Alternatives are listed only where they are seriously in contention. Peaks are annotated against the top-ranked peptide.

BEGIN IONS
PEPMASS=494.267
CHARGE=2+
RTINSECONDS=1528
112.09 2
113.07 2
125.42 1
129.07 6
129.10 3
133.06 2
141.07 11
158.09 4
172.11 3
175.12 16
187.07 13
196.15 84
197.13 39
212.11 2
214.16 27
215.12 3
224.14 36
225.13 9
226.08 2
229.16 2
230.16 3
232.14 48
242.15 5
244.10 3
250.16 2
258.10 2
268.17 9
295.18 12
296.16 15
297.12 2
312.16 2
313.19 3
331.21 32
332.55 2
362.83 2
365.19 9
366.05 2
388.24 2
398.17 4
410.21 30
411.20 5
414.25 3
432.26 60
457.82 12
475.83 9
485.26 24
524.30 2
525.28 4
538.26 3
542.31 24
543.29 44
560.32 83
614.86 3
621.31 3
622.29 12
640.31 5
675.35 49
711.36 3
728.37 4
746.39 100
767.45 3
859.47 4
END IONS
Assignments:
y1+ +R 175.12
y2+ +G 232.14
y3+ +V 331.21
y4+ +T 432.26
y5+ +Q 560.32
y6+ +N[Deamidated] 675.35
y7+ +A 746.39
y8+ +L 859.47
b2+ +QL 242.15
b3+ +A 313.19
y1-NH3+ 158.09
y2-NH3+ 215.12
y4-H2O+ 414.25
y5-H2O+ 542.31
y5-NH3+ 543.29
y7-H2O+ 728.37
y7-NH3++ 365.19
b2-H2O+ 224.14
b2-NH3+ 225.13
b3-H2O+ 295.18
b3-NH3+ 296.16
b4-H2O+ 410.21
b5-H2O+ 538.26
a2+ 214.16
precursor-H2O++ 485.26
int AN[Deamidated] 187.07
int N[Deamidated]Q 244.10
imm R-NH3 112.09
Peptide call: QLAN[Deamidated]QTVGR
Assignment confidence: 99%
PTMs: deamidation on N4
Calculated monoisotopic mass: 986.5145 Da
Backbone bonds with an ion: 8 of 8

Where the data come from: The sample under study is from Homo sapiens. The protein sample was treated with trypsin for digestion. The technique used to fragment the peptides was HCD.